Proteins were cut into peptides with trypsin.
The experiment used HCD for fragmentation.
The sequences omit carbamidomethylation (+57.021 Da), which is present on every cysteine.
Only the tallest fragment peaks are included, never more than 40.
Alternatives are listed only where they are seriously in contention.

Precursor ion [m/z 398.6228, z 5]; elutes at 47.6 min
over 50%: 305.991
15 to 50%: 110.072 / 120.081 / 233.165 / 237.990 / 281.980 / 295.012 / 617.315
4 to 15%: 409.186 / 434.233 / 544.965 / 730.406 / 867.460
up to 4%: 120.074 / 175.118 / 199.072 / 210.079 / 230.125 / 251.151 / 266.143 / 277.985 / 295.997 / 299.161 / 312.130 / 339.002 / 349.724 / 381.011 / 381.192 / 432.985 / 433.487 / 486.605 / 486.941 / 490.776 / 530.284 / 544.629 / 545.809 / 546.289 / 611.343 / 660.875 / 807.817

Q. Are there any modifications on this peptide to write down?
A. No reportable modification.

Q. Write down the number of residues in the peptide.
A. It has 17 residues.

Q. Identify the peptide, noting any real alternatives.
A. LFPSSHVLQLHLSAHFR [99%]

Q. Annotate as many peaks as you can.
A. {"immonium H": 110.072, "immonium F": 120.081, "y(1)": 175.118, "y(3)++": 230.125, "a(2)": 233.165, "internal SSH": 312.130, "y(7)++": 434.233, "y(12)+++": 486.605, "y(12)+++ isotope": 486.941, "y(8)++": 490.776, "y(4)": 530.284, "y(14)+++": 544.629, "y(9)-H2O++": 545.809, "y(9)-NH3++": 546.289, "y(10)++": 611.343, "y(5)": 617.315, "y(11)++": 660.875, "y(6)": 730.406, "y(7)": 867.460}

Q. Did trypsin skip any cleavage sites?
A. No missed cleavages.

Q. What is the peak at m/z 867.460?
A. m/z 867.460 is assigned as y(7), that is, the last 7 residues (HLSAHFR), charge 1+.